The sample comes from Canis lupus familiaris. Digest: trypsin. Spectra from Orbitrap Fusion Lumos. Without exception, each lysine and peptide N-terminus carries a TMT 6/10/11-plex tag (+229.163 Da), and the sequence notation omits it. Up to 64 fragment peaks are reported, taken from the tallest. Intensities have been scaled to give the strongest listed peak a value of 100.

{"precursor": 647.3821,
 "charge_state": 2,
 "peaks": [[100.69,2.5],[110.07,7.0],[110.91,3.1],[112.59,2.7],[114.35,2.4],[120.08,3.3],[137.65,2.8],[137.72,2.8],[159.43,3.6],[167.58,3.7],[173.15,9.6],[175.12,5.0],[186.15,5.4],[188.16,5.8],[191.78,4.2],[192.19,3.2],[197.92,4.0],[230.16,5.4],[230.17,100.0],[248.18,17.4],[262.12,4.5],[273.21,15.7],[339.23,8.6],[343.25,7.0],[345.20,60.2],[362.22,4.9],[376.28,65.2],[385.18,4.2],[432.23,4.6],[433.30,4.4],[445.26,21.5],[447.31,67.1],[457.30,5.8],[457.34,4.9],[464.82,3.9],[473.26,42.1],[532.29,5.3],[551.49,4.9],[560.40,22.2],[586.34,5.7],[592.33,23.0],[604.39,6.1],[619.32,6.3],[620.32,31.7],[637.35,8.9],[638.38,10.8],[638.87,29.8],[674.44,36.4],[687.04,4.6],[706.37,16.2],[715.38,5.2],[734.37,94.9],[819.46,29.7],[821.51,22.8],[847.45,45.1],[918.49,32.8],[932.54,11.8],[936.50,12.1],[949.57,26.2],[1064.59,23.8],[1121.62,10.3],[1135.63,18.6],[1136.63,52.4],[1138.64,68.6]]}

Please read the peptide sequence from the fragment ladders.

The neutral mass of the precursor (m/z 647.3821, 2+) is 1292.750 Da.

In the y series, reading runs from the C-terminus and begins at water plus a proton (19.018):
y1 376.28: +357.26 = K(+229.16)
y2 447.31: +71.03 = A
y3 560.40: +113.09 = L/I
y4 674.44: +114.04 = N
y5 821.51: +147.07 = F
y6 949.57: +128.06 = Q
Step from the final y ion to the whole peptide (MH+): 344.19 = D with the terminal +229.16

b series from the N-terminal end, starting value H+ (1.007):
b1 345.20: +344.19 = D with the terminal +229.16
b2 473.26: +128.06 = Q
b3 620.32: +147.06 = F
b4 734.37: +114.05 = N
b5 847.45: +113.08 = L/I
b6 918.49: +71.04 = A
Subtracting water and the last b ion from MH+: 357.26 = K(+229.16)

The peptide assignment is DQFNIAK, for which the calculated mass is 1292.749 Da. These steps cannot tell L from I.

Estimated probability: 99%
Peak identities:
376.28 → y1
447.31 → y2
560.40 → y3
674.44 → y4
821.51 → y5
949.57 → y6
345.20 → b1
473.26 → b2
620.32 → b3
734.37 → b4
847.45 → b5
918.49 → b6
932.54 → y6-NH3
445.26 → a2
592.33 → a3
706.37 → a4
819.46 → a5
638.38 → precursor-H2O 2+
638.87 → precursor-NH3 2+
262.12 → internal FN
120.08 → Imm-F
230.17 → cleaved tag